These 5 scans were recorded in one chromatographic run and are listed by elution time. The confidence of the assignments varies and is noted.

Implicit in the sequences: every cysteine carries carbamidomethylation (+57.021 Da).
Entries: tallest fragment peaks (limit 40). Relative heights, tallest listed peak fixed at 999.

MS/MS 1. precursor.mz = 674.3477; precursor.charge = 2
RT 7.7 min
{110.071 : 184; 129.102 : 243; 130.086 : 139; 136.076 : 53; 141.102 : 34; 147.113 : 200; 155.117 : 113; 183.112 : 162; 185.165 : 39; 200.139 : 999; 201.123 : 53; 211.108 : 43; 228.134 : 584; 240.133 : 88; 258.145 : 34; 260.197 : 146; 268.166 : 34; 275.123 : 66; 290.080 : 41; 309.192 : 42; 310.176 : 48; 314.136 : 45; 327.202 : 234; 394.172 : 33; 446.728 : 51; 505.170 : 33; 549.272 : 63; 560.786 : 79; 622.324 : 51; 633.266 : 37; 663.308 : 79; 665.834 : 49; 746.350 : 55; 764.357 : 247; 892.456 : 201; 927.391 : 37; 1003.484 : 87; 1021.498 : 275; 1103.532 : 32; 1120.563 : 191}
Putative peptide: NLVEKTNCELK
Certainty: 99%
Precursor mass error: -4.1 ppm
Bond coverage: 8 of 10
Fragment annotation: 147.113: y1 | 260.197: y2 | 549.272: y4 | 663.308: y5 | 764.357: y6 | 892.456: y7 | 446.728: y7++ | 1021.498: y8 | 1120.563: y9 | 560.786: y9++ | 228.134: b2 | 327.202: b3 | 129.102: y1-H2O | 130.086: y1-NH3 | 746.350: y6-H2O | 1003.484: y8-H2O | 1103.532: y9-NH3 | 211.108: b2-NH3 | 309.192: b3-H2O | 310.176: b3-NH3 | 200.139: a2 | 665.834: p-NH3++ | 240.133: EK-H2O internal | 258.145: EK internal | 290.080: CE internal | 505.170: TNCE internal

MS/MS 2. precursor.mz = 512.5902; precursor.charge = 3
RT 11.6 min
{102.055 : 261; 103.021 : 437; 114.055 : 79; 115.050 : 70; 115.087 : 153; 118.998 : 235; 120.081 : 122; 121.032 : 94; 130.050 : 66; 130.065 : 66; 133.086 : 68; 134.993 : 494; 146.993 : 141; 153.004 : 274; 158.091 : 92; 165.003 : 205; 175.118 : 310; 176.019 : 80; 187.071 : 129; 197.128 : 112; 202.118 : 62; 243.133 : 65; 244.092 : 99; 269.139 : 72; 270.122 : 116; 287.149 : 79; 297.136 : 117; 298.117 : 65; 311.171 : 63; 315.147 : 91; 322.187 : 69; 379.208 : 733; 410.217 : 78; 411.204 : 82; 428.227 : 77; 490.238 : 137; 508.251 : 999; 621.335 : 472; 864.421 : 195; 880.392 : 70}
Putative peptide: QWLSR(+0.98)GGEIEGFR
Certainty: 90%
Not ruled out: QWLSRGGEIEGFR at M+1 - 5%
Precursor mass error: -2.6 ppm
Bond coverage: 8 of 12
Fragment annotation (first sequence): 175.118: y1 | 322.187: y2 | 379.208: y3 | 508.251: y4 | 621.335: y5 | 311.171: y5++ | 864.421: y8 | 315.147: b2 | 428.227: b3 | 158.091: y1-NH3 | 490.238: y4-H2O | 297.136: b2-H2O | 298.117: b2-NH3 | 410.217: b3-H2O | 411.204: b3-NH3 | 287.149: a2 | 115.050: GG internal | 187.071: GE internal | 243.133: EI internal | 244.092: GGE internal | 102.055: immonium E | 120.081: immonium F

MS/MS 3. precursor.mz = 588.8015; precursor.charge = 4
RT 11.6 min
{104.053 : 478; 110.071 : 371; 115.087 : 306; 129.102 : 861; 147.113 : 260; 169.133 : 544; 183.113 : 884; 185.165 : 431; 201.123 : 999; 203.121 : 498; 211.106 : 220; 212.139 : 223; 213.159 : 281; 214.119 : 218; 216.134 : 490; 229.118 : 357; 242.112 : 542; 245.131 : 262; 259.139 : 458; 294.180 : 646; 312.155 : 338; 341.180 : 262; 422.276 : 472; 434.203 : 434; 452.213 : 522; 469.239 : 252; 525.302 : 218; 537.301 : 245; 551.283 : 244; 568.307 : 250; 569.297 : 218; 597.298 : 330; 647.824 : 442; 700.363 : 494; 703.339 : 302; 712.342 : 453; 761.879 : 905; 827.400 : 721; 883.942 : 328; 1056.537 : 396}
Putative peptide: EVTR(+0.98)VLMVETHNEIYDKFK
Certainty: 99%
Precursor mass error: -2.6 ppm
Bond coverage: 13 of 18
Fragment annotation: 147.113: y1 | 294.180: y2 | 422.276: y3 | 537.301: y4 | 700.363: y5 | 1056.537: y8 | 597.298: y9++ | 647.824: y10++ | 712.342: y11++ | 761.879: y12++ | 827.400: y13++ | 883.942: y14++ | 229.118: b2 | 129.102: y1-H2O | 703.339: y11-H2O++ | 211.106: b2-H2O | 312.155: b3-H2O | 469.239: b4-H2O | 568.307: b5-H2O | 569.297: b5-NH3 | 201.123: a2 | 185.165: VL-CO internal | 213.159: VL internal | 245.131: LM internal | 259.139: TR(+0.98) internal | 104.053: immonium M | 110.071: immonium H

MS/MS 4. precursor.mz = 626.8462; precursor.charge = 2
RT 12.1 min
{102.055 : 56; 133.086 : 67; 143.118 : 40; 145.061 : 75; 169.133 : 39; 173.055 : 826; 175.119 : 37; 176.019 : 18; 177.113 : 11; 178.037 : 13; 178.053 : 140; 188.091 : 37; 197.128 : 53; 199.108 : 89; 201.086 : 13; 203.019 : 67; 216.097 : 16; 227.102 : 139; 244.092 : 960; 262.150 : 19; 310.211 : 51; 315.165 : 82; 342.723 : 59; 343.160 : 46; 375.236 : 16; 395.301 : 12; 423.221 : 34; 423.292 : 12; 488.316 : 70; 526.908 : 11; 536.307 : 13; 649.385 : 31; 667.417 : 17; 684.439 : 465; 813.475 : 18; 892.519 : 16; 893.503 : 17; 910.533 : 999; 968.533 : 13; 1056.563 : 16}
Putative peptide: (+43.01)-EAVPEPVLLSR
Certainty: 99%
Precursor mass error: -3.6 ppm
Bond coverage: 9 of 10
Fragment annotation: 175.119: y1 | 262.150: y2 | 375.236: y3 | 488.316: y4 | 684.439: y6 | 342.723: y6++ | 813.475: y7 | 910.533: y8 | 173.055: b1 | 244.092: b2 | 343.160: b3 | 667.417: y6-NH3 | 892.519: y8-H2O | 893.503: y8-NH3 | 145.061: a1 | 216.097: a2 | 315.165: a3 | 169.133: VP-CO internal | 197.128: VP internal | 199.108: PE-CO internal | 227.102: PE internal | 310.211: PVL internal | 423.221: VPEP internal | 423.292: PVLL internal | 536.307: PEPVL internal | 102.055: immonium E

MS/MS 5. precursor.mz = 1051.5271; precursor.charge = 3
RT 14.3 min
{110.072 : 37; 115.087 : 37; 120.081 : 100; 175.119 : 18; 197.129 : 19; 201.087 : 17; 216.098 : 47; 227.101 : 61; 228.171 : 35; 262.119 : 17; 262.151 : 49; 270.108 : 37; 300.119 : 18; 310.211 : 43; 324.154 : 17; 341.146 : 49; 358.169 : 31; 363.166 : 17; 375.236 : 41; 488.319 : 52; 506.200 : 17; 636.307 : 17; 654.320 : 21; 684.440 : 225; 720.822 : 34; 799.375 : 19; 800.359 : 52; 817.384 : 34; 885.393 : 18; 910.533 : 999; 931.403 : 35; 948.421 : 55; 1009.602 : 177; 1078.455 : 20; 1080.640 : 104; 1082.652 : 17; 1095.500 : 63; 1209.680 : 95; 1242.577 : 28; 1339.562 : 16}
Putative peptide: QSTHSIYMFFN(+0.98)TSELREAVPEPVLLSR
Certainty: 80%
Not ruled out: QSTHSIYMFFNTSELR(+0.98)EAVPEPVLLSR - 10%; QSTHSIYMFFNTSELREAVPEPVLLSR at M+1 - 10%
Fragment annotation (first sequence): 175.119: y1 | 262.151: y2 | 375.236: y3 | 488.319: y4 | 684.440: y6 | 910.533: y8 | 1009.602: y9 | 1080.640: y10 | 1209.680: y11 | 216.098: b2 | 654.320: b6 | 817.384: b7 | 948.421: b8 | 1095.500: b9 | 300.119: b3-NH3 | 262.119: b5-H2O++ | 636.307: b6-H2O | 799.375: b7-H2O | 800.359: b7-NH3 | 931.403: b8-NH3 | 720.822: b12-H2O++ | 885.393: b15-H2O++ | 197.129: VP internal | 201.087: EA internal | 227.101: PE internal | 310.211: PVL internal | 324.154: PEP internal | 110.072: immonium H | 120.081: immonium F

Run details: The biological source of the sample is Homo sapiens. The study examines whether PAD2 enzymatically citrullinates the latency-associated peptide (LAP) of TGF-beta1 and maps the modified arginines. LAP incubated with PAD2 is compared with LAP alone by LC-MS/MS, partly using inclusion-list acquisition. The sample: material: recombinant latency-associated peptide of TGF-beta1; treatment: PAD2 citrullination. Protease for the digest: trypsin. The fragments were produced by HCD.